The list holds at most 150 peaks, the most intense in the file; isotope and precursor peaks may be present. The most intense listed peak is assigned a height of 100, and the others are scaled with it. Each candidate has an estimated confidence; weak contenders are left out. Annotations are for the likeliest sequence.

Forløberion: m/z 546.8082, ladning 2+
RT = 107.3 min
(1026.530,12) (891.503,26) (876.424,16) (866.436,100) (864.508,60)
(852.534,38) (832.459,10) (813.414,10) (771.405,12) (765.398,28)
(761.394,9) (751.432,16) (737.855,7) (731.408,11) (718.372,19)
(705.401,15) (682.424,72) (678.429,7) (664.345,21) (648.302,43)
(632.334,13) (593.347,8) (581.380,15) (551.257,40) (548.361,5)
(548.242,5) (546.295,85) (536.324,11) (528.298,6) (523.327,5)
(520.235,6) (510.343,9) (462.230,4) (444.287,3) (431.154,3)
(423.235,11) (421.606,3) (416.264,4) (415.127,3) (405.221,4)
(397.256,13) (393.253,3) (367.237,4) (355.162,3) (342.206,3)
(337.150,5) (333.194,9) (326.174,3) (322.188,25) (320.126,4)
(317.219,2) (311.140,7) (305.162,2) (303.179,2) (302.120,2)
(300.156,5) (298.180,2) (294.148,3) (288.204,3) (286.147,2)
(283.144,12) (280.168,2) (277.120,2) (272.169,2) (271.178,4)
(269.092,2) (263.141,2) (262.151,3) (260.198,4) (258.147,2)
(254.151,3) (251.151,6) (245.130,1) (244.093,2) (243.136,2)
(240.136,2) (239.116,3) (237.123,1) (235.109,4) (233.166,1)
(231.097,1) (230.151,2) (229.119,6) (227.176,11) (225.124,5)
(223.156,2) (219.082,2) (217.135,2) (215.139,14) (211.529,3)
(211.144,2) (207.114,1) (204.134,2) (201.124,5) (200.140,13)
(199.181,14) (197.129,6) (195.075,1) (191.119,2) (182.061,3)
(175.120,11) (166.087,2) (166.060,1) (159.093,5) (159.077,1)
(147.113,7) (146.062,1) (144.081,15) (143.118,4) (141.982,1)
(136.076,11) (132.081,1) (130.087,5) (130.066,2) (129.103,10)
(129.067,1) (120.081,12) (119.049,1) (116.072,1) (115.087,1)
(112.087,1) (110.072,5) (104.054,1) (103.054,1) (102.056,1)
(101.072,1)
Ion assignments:
ion	m/z
y(1)	175.120
y(2)	322.188
y(5)	551.257
y(6)	664.345
y(7)	765.398
y(8)	866.436
b(2)	227.176
y(2)-NH3	305.162
a(2)	199.181
GDF internal	320.126
immonium R-NH3	112.087
immonium F	120.081
Rank 1: LLTTLGGDFR (confidence 0.99)
Modifications: none
Cleavages seen: 6 of 9
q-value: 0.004
Measured neutral mass: 1091.602 Da

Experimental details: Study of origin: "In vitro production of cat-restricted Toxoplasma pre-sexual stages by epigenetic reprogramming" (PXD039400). Species listed for the study: Homo sapiens and Toxoplasma gondii RH. Recorded for this sample: strain: RH AP2XII-1 mAID / AP2XI-2 mAID; material: infected human foreskin fibroblast cells; genotype: AP2XII-1 and AP2XI-2 conditional double knockdown (auxin-inducible degron); treatment: indole-3-acetic acid (AP2 depletion); time: 48 h; medium: DMEM with 10% fetal bovine serum. Protein digestion was performed with trypsin. Instrument | Q Exactive HF.